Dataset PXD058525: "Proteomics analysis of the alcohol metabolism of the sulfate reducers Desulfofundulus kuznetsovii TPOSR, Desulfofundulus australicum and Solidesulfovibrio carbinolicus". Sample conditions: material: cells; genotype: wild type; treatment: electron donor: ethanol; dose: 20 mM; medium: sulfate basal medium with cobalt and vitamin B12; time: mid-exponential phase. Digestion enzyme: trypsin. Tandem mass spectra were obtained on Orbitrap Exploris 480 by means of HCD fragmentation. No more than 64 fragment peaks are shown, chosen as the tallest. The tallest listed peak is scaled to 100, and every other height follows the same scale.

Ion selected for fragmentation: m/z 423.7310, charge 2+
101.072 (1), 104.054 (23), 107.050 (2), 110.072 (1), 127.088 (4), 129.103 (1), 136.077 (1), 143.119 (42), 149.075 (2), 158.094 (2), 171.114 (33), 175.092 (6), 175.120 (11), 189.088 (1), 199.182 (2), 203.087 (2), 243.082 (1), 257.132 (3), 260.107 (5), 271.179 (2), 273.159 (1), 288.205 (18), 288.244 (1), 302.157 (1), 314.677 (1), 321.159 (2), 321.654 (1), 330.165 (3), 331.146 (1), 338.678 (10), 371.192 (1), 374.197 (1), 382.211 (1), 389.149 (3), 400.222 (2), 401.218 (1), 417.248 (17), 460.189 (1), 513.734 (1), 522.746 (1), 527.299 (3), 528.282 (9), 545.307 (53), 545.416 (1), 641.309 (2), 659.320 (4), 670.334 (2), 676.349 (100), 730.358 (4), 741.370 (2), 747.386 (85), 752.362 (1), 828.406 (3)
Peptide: VAMQELR, probability 0.99
Mods: none
Formula: C35H63N11O11S
Calculated mass: 845.4429 Da
Intensity explained: 92%
Source protein: ATP synthase subunit b (atpF, A0A4P6HP38)
Residues: 147-153
Stretches of unproven order: none
Ions assigned: imm. Q at 101.07, imm. M at 104.05, a2 at 143.12, y1-NH3 at 158.09, b2 at 171.11, int. AM-CO at 175.09, y1 at 175.12, int. AM at 203.09, int. MQ at 260.11, y2-NH3 at 271.18, y4^2+ at 273.16, y2 at 288.21, b3 at 302.16, y5-NH3^2+ at 330.17, int. AMQ at 331.15, y5^2+ at 338.68, int. QEL at 371.19, y6^2+ at 374.20, int. MQE at 389.15, y3-NH3 at 400.22, y3 at 417.25, int. AMQE at 460.19, y4-H2O at 527.30, y4-NH3 at 528.28, y4 at 545.31, y5-NH3 at 659.32, y5 at 676.35, y6-NH3 at 730.36, y6 at 747.39